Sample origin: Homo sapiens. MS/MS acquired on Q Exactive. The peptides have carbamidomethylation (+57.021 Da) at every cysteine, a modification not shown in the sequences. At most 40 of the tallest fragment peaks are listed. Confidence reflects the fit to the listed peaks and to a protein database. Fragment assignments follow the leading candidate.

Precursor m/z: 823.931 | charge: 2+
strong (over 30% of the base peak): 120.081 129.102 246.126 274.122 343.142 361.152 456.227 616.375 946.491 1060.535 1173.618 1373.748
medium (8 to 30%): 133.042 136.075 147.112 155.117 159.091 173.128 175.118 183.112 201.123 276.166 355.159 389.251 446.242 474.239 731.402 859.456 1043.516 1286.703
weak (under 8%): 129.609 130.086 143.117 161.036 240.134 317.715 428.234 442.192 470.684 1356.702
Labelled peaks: 133.042 -> a1, 173.128 -> int(LS-CO), 175.118 -> y1, 183.112 -> int(LS-H2O), 201.123 -> int(LS), 246.126 -> a2, 274.122 -> b2, 276.166 -> y2, 343.142 -> b3-H2O, 361.152 -> b3, 389.251 -> y3, 446.242 -> a4, 456.227 -> b4-H2O, 474.239 -> b4, 616.375 -> y6, 731.402 -> y7, 859.456 -> y8, 946.491 -> y9, 1043.516 -> y10-NH3, 1060.535 -> y10, 1173.618 -> y11, 1286.703 -> y12, 1356.702 -> y13-NH3, 1373.748 -> y13
Proposed sequence: CLSLLNSQDGGILTR, near certain
Mods: only the fixed ones
Calculated monoisotopic mass: 1645.8458 Da
Intensity explained: 80%
Bonds covered: 11 of 14
Species: Homo sapiens
Stretches of unproven order: C1-L2, G10-I12